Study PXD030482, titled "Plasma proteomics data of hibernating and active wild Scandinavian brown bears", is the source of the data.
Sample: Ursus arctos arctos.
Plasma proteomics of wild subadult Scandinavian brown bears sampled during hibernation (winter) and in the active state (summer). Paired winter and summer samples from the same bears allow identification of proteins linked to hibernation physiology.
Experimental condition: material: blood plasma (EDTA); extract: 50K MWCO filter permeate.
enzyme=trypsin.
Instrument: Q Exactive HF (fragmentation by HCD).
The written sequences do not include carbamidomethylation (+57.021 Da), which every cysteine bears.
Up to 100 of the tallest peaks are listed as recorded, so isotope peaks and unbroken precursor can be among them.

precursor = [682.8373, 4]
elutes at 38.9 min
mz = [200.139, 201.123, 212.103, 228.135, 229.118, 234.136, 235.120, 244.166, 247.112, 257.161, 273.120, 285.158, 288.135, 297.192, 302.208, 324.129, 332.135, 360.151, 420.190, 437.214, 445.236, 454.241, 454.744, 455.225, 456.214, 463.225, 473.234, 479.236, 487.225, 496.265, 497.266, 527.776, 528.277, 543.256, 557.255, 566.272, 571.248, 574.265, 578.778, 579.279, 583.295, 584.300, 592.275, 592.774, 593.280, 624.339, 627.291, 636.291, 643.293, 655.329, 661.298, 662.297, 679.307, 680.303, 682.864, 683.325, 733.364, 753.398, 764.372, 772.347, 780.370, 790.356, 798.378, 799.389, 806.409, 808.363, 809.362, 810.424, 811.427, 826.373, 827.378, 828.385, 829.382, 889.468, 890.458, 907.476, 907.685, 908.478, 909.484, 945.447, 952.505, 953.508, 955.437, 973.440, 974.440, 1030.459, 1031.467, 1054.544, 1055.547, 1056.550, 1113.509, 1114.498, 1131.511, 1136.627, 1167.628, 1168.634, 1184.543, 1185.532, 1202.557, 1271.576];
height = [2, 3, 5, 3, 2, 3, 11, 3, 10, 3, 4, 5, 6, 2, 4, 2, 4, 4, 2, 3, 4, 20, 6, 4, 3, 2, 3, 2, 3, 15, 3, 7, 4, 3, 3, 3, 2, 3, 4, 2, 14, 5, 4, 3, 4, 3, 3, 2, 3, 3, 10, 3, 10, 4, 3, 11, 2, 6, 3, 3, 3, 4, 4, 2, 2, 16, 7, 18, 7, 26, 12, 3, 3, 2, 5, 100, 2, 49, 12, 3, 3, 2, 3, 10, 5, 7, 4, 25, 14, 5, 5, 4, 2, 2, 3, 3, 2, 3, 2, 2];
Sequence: HPDLESFFGTASTGNIFPGGLSPSHR, almost certain
Modifications: none
Molecular formula: C122H178N34O38
Precursor error: +5.8 ppm
Explained intensity: 80%
Cleavages seen: 16 of 25
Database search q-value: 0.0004
Observed mass: 2727.320 Da
Peak identities:
- internal NI-CO, 200.14
- internal LS, 201.12
- internal PGG, 212.10
- internal NI, 228.14
- internal DL, 229.12
- b2, 235.12
- internal TGN, 273.12
- internal GNI, 285.16
- b3-H2O, 332.14
- internal STGN, 360.15
- y9-H2O 2+, 445.24
- y9 2+, 454.24
- y9 2+ isotope, 454.74
- b4, 463.23
- y4-NH3, 479.24
- b8 2+, 487.23
- y4, 496.27
- y4 isotope, 497.27
- y10 2+, 527.78
- y10 2+ isotope, 528.28
- b10-H2O 2+, 557.26
- y5-NH3, 566.27
- b5-H2O, 574.27
- y5, 583.30
- y5 isotope, 584.30
- b5, 592.28
- b12-H2O 2+, 636.29
- b6-H2O, 661.30
- b6-H2O isotope, 662.30
- b6, 679.31
- y7, 753.40
- b15-H2O 2+, 772.35
- a7, 798.38
- b7-H2O, 808.36
- b7-H2O isotope, 809.36
- y8, 810.42
- y8 isotope, 811.43
- b7, 826.37
- b7 isotope, 827.38
- b7 2nd isotope, 828.39
- b7 3rd isotope, 829.38
- y9-H2O, 889.47
- y9-NH3, 890.46
- y9, 907.48
- y9 isotope, 908.48
- y9 2nd isotope, 909.48
- a8, 945.45
- b8-H2O, 955.44
- b8, 973.44
- b8 isotope, 974.44
- b9, 1030.46
- b9 isotope, 1031.47
- y10, 1054.54
- y10 isotope, 1055.55
- y10 2nd isotope, 1056.55
- b10-H2O, 1113.51
- b10, 1131.51
- y11, 1167.63
- y11 isotope, 1168.63
- b11-H2O, 1184.54
- b11, 1202.56
- b12-H2O, 1271.58